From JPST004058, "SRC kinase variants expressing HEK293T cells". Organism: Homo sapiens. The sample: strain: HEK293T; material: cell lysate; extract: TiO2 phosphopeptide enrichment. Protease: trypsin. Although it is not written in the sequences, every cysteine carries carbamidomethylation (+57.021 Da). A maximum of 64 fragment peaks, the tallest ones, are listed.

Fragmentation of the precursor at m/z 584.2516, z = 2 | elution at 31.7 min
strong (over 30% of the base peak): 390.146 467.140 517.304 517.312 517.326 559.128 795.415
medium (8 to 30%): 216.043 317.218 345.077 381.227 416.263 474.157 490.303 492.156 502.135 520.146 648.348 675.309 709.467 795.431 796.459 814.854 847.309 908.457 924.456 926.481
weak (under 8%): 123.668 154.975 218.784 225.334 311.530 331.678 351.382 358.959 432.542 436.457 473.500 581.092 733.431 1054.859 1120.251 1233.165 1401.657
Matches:
1. Y(+79.97)EFMTIQR, probability 0.99
Modified residues: phosphorylation on Y1
Molecular formula: C49H75N12O17PS
Precursor error: +4.7 ppm
Share of listed intensity explained: 37%
Bond coverage: 5 of 7
Protein match: Coiled-coil domain-containing protein 138 (CCDC138, Q96M89)
Residues: 314-321
Order taken from the database: I6-R8
Fragment matches:
- 216.043: a1
- 416.263: y3
- 492.156: a3
- 502.135: b3-H2O
- 517.312: y4
- 520.146: b3
- 648.348: y5
- 795.415: y6
- 847.309: b6-H2O
- 924.456: y7